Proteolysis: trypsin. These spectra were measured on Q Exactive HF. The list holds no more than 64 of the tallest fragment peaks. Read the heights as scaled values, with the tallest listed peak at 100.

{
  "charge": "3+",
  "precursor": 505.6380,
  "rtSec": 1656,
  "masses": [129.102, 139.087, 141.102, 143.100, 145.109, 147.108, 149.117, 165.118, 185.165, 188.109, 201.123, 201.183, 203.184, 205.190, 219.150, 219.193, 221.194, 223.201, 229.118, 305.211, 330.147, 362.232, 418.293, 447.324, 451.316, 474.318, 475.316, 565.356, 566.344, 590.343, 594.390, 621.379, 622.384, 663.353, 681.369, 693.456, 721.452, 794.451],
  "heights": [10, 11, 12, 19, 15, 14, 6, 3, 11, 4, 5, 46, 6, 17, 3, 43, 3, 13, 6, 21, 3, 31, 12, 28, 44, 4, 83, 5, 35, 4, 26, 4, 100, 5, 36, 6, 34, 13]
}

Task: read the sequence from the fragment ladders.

A precursor at m/z 505.6380 with charge 3+ means a neutral mass of 1513.892 Da.

y ions in order from the C-terminus, measured from water plus a proton (19.018):
y1 451.316: +432.298 = K(+304.21)
y2 566.344: +115.028 = D
y3 681.369: +115.025 = D
y4 794.451: +113.082 = L/I
Mass difference, last y ion to MH+: 720.45 = a stretch of undetermined residues

Take a proton (1.007) as the start and read the b series from the N-terminus:
b1 362.232: +361.225 = G with the terminal +304.21
b2 475.316: +113.084 = L/I
b3 622.384: +147.068 = F
b4 721.452: +99.068 = V

The peptide matched here is [iTRAQ8plex]-GLFVIDDK[iTRAQ8plex]; its mass is calculated as 1513.897 Da. The masses do not tell L from I, so that choice is not read from the ladders.

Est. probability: 99%
Peak identities: 451.316 (y1 +K[iTRAQ8plex]) | 566.344 (y2 +D) | 681.369 (y3 +D) | 794.451 (y4 +I) | 362.232 (b1 +[iTRAQ8plex]-G) | 475.316 (b2 +L) | 622.384 (b3 +F) | 721.452 (b4 +V) | 663.353 (y3-H2O) | 447.324 (a2) | 594.390 (a3) | 693.456 (a4) | 201.123 (internal-ID-CO) | 229.118 (internal-ID) | 305.211 (whole tag)